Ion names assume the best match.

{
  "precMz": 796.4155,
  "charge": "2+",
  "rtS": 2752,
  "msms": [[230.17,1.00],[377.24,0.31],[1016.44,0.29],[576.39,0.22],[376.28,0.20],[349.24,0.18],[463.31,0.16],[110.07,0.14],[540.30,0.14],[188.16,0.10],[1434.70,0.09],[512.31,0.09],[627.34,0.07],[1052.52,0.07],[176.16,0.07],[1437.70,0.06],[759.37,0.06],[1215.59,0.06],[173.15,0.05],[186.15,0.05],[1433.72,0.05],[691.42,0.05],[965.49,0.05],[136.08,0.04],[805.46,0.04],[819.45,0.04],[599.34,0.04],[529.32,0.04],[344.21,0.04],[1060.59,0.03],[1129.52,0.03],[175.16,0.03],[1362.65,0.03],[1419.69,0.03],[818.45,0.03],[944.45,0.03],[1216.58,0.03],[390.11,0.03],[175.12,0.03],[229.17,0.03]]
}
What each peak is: 136.08 immonium Y, 230.17 cleaved tag, 349.24 a1, 376.28 y1, 377.24 b1, 390.11 internal C[+57.0215]ND, 463.31 y2, 512.31 a2, 540.30 b2, 576.39 y3, 599.34 a3, 627.34 b3, 691.42 y4, 805.46 y5, 965.49 y6, 1016.44 b6, 1052.52 y7, 1129.52 b7, 1215.59 y8
Call: [+229.1629]-FYSC[+57.0215]NDLSK[+229.1629]
Probability correct: 99%
Alternatives: nothing close
PTMs: a TMT 6/10/11-plex tag on the N-terminus, carbamidomethylation on C4 and a TMT 6/10/11-plex tag on K9; Monoisotopic mass: 1590.8118 Da; Share of listed intensity explained: 74%; Backbone bonds with an ion: 8 of 8; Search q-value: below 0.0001; Protein match: Voltage-dependent L-type calcium channel subunit alpha-1S (Cacna1s, Q02789); Taxon: Mus musculus; Measured neutral mass: 1590.816 Da; Order taken from the database: none

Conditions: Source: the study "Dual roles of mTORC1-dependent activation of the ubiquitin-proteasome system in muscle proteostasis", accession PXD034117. The biological material was derived from Mus musculus. Experimental condition: material: skeletal muscle. The digestion used trypsin. The data come from Q Exactive HF.